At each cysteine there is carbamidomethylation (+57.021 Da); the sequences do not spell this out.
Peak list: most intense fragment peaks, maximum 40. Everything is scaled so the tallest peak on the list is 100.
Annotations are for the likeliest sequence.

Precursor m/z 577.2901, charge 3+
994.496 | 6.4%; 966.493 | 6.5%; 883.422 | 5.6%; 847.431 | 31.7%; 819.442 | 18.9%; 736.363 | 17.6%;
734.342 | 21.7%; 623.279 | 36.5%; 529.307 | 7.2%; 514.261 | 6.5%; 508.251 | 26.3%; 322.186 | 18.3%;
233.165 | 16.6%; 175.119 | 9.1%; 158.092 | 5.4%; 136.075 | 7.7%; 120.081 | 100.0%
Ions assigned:
* 175.119 = y1
* 322.186 = y2
* 508.251 = y4
* 623.279 = y5
* 736.363 = y6
* 883.422 = y7
* 514.261 = b4
* 734.342 = b6
* 847.431 = b7
* 994.496 = b8
* 158.092 = y1-NH3
* 120.081 = imm(F)
* 136.075 = imm(Y)
First choice: LREDYGLFIDGEFR, confident
Chemical formula: C79H116N20O24
Calculated mass: 1728.8471 Da
Mass error: +0.8 ppm
Explained intensity: 86%
Cleavages seen: 8 of 13
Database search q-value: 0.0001
Observed mass: 1728.848 Da
Residues whose order the peaks leave open: L1-D4, Y5-G6, G11-E12

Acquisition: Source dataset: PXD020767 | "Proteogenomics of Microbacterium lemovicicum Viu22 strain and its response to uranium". Source species: Microbacterium sp. LEw-1055. Conditions of this sample: strain: Viu22. Protease used: trypsin. Acquired on Q Exactive HF.